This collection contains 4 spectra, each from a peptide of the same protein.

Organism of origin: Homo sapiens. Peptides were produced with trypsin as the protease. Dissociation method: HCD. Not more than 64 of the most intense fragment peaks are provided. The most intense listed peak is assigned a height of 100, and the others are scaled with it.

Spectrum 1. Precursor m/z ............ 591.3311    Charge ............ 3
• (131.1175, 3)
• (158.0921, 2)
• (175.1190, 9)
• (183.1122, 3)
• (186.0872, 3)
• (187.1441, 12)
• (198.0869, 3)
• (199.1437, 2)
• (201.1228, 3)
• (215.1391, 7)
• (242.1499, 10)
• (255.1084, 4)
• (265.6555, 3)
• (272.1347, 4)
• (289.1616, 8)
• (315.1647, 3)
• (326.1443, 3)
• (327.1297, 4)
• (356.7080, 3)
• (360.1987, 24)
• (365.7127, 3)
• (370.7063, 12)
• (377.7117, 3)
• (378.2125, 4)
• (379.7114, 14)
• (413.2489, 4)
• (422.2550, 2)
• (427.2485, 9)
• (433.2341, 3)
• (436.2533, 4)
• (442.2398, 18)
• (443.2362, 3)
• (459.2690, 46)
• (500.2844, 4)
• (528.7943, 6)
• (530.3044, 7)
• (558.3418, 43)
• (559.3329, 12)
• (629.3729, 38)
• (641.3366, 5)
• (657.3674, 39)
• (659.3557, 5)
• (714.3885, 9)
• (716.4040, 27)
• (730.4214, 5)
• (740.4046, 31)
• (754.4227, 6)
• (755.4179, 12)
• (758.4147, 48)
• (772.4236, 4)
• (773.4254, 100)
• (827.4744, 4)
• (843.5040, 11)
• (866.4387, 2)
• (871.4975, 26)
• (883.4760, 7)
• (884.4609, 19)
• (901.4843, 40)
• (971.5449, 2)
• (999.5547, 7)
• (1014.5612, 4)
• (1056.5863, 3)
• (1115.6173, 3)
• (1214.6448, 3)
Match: SRQSVVTLQGSAVVANR
Certainty: 0.99
Not ruled out: none
Fragment ions:
  158.09 y1-17
  175.12 y1
  183.11 internal VT-18
  186.09 internal QG
  187.14 internal TL-28
  199.14 internal VV
  201.12 internal VT
  215.14 internal TL
  242.15 internal LQ
  272.13 y2-17
  289.16 y2
  315.16 internal QSV
  360.20 y3
  370.71 b7-18^2
  378.21 y8-18^2
  379.71 b7^2
  427.25 b8-18^2
  436.25 b8^2
  442.24 y4-17
  459.27 y4
  500.28 b9^2
  528.79 b10^2
  629.37 y6
  657.37 b6
  716.40 y7
  730.42 a7
  740.40 b7-18
  755.42 y8-18
  758.41 b7
  773.43 y8
  843.50 a8
  871.50 b8
  883.48 y9-18
  884.46 y9-17
  901.48 y9
  999.55 b9
  1014.56 y10
  1056.59 b10
  1115.62 y11
  1214.64 b12

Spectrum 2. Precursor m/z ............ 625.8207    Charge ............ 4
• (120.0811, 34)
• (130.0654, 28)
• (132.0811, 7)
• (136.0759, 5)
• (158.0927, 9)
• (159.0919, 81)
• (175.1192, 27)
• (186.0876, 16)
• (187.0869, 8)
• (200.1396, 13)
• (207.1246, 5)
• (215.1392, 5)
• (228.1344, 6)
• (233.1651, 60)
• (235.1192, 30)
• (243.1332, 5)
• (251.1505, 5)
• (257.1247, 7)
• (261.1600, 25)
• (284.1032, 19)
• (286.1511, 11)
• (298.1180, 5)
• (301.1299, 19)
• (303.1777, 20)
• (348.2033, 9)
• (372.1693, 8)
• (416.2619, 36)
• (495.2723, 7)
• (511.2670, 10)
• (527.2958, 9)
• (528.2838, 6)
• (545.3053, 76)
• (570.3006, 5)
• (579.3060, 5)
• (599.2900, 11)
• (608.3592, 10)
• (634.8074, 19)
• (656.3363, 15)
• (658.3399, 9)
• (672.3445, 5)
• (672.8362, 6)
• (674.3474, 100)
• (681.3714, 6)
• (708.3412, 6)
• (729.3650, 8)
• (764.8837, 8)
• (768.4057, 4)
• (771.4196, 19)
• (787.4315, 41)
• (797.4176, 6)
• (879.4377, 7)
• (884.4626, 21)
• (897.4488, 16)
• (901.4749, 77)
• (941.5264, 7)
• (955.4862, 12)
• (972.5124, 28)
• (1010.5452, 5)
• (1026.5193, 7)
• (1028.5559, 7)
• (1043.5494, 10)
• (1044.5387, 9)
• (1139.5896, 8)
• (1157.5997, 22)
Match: IFPHLYLGSEWNAANLEELQR
Certainty: 0.99
Not ruled out: none
Fragment ions:
  120.08 F immonium
  136.08 Y immonium
  158.09 y1-17
  159.09 W immonium
  175.12 y1
  186.09 internal NA
  200.14 internal NL-28
  207.12 internal PH-28
  215.14 internal LE-28
  228.13 internal NL
  233.17 a2
  235.12 internal PH
  243.13 internal LE
  251.15 internal HL
  257.12 internal NAA
  261.16 b2
  286.15 y2-17
  301.13 internal WN
  303.18 y2
  348.20 internal PHL
  372.17 internal WNA
  416.26 y3
  495.27 b4
  511.27 internal PHLY
  527.30 y4-18
  528.28 y4-17
  545.31 y4
  570.30 b10-18^2
  579.31 b10^2
  608.36 b5
  656.34 y5-18
  672.34 b11^2
  674.35 y5
  681.37 internal PHLYLG
  729.37 b12^2
  764.88 b13^2
  771.42 b6
  787.43 y6
  901.47 y7
  941.53 b8
  955.49 y8-17
  972.51 y8
  1010.55 b9-18
  1026.52 y9-17
  1028.56 b9
  1043.55 y9
  1139.59 b10-18
  1157.60 b10

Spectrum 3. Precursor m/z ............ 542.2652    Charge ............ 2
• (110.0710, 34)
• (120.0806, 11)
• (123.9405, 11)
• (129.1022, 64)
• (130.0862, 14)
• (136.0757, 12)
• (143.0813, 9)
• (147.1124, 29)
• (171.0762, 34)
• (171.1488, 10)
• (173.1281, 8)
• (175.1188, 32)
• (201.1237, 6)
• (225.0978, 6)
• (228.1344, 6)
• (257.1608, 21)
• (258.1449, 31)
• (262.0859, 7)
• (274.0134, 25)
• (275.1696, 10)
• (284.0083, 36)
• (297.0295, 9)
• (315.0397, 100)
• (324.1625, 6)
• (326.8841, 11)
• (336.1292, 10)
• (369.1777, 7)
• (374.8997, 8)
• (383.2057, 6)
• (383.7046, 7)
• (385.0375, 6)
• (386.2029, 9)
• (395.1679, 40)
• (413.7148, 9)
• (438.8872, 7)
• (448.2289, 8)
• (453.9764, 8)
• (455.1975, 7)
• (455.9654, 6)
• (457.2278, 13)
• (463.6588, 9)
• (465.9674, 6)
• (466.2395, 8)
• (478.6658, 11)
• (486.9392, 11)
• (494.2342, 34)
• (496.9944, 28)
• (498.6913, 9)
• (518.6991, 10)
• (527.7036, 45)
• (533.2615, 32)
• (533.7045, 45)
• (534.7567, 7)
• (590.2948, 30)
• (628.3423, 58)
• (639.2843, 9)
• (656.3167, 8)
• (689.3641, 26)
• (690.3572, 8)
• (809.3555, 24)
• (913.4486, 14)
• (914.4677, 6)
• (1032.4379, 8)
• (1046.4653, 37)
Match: (ac)-QSHVWEQK
Certainty: 0.99
Not ruled out: none
Fragment ions:
  110.07 H immonium
  129.10 y1-18
  130.09 y1-17
  143.08 a1
  147.11 y1
  171.08 b1
  257.16 y2-18
  258.14 y2-17
  275.17 y2
  386.20 y3-18
  395.17 b3
  413.71 y6^2
  448.23 y7-18^2
  457.23 y7^2
  466.24 a4
  494.23 b4
  533.26 precursor-18^2
  590.29 y4
  689.36 y5
  809.36 b6
  913.45 y7

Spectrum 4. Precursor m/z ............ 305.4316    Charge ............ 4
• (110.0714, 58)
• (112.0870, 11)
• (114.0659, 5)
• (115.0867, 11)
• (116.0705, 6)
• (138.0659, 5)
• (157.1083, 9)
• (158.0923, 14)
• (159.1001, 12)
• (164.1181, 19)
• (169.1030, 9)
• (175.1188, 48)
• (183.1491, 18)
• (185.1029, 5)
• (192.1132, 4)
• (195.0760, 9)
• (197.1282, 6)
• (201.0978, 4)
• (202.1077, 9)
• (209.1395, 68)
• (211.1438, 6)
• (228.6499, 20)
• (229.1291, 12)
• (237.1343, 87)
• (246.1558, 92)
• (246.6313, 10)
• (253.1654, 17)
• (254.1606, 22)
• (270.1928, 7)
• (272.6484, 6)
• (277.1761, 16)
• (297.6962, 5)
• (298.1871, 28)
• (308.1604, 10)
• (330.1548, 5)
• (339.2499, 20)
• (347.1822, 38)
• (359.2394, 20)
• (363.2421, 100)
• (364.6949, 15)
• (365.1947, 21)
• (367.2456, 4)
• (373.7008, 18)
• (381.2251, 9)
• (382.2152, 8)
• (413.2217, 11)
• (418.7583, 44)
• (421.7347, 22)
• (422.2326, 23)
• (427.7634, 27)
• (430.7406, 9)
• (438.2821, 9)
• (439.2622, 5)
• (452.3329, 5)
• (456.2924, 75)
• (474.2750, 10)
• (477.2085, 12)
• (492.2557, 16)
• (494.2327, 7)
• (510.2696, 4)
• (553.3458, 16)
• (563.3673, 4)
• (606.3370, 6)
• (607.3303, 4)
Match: HVQELRPIAR
Certainty: 0.99
Not ruled out: none
Fragment ions:
  110.07 H immonium
  112.09 R-17 immonium
  157.11 y1-18
  158.09 y1-17
  175.12 y1
  183.15 internal PI-28
  209.14 a2
  211.14 internal PI
  228.65 y4^2
  229.13 y2-17
  237.13 b2
  246.16 y2
  254.16 internal RP
  270.19 internal LR
  298.19 y5-17^2
  347.18 b3-18
  359.24 y3
  363.24 y6^2
  365.19 b3
  367.25 internal LRP
  373.70 b6-17^2
  382.22 b6^2
  418.76 y7-18^2
  421.73 b7-18^2
  422.23 b7-18^2 iso1
  427.76 y7^2
  430.74 b7^2
  438.28 y4-18
  439.26 y4-17
  456.29 y4
  477.21 b4-17
  494.23 b4

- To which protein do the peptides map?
  Protein phosphatase Slingshot homolog 3 (SSH3, Q8TE77).

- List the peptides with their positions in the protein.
  IFPHLYLGSEWNAANLEELQR (332-352), HVQELRPIAR (442-451), QSHVWEQK (472-479), SRQSVVTLQGSAVVANR (599-615).

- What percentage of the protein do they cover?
  The covered part amounts to 56 of 659 residues (8%).